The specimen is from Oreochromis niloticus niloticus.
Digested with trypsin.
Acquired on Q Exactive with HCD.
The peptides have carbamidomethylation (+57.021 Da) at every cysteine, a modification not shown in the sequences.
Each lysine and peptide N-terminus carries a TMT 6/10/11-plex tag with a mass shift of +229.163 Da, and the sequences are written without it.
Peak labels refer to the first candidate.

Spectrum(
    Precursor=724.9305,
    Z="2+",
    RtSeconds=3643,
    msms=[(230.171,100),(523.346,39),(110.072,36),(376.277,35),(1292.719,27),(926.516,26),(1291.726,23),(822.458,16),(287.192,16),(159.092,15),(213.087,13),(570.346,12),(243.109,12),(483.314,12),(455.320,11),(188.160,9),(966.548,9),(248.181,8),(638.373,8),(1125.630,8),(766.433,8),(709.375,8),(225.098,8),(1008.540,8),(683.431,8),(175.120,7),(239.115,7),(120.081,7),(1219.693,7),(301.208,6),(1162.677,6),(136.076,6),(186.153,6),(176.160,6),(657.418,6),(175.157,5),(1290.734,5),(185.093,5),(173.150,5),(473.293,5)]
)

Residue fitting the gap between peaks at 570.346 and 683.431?
Gap 113.085: leucine or isoleucine (L/I), residue mass 113.084.

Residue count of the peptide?
A total of 9 residues.

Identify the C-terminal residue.
Lysine, i.e. K.

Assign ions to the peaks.
tag ion (230.171); y_2 (523.346); y_1 (376.277); b_7 (926.516); b_1 (287.192); b_4 (570.346); b_3 (483.314); a_3 (455.320); y_6 (966.548); y_3 (638.373); y_4 (766.433); b_5 (683.431); F immonium (120.081); y_8 (1162.677)

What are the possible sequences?
1. GPVSLQDFK (99%)

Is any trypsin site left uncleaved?
There are none.